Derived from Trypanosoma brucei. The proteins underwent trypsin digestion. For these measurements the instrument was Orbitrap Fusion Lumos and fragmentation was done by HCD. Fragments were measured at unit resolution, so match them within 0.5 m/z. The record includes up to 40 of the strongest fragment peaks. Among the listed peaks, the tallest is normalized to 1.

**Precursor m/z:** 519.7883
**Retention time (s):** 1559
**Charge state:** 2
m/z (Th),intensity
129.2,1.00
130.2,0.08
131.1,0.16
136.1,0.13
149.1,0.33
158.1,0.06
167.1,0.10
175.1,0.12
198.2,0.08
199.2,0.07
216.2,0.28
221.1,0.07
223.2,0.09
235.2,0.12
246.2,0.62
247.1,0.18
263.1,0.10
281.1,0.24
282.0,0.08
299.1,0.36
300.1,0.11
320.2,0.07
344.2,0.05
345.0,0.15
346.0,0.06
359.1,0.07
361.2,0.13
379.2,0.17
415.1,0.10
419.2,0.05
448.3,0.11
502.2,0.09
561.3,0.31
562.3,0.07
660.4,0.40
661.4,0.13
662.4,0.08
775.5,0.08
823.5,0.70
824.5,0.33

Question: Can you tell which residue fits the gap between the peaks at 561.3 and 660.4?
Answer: With a residue mass of 99.1, valine (V) matches the gap of 99.1.

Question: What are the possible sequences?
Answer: SKYVLSDAR, 90%

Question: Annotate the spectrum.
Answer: {"136.1": "imm Y", "158.1": "y1-NH3", "175.1": "y1", "198.2": "b2-H2O", "216.2": "b2", "246.2": "y2", "344.2": "y3-NH3", "361.2": "y3 or b3-H2O", "379.2": "b3", "448.3": "y4", "561.3": "y5", "562.3": "y5 isotope", "660.4": "y6", "775.5": "b7-H2O", "823.5": "y7", "824.5": "y7 isotope"}

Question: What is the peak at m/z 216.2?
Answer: The peak at m/z 216.2 comes from b2, that is, the first 2 residues (SK), charge 1+.

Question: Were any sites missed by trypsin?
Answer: 1 missed: after K2.

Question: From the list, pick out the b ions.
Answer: b2 and b3.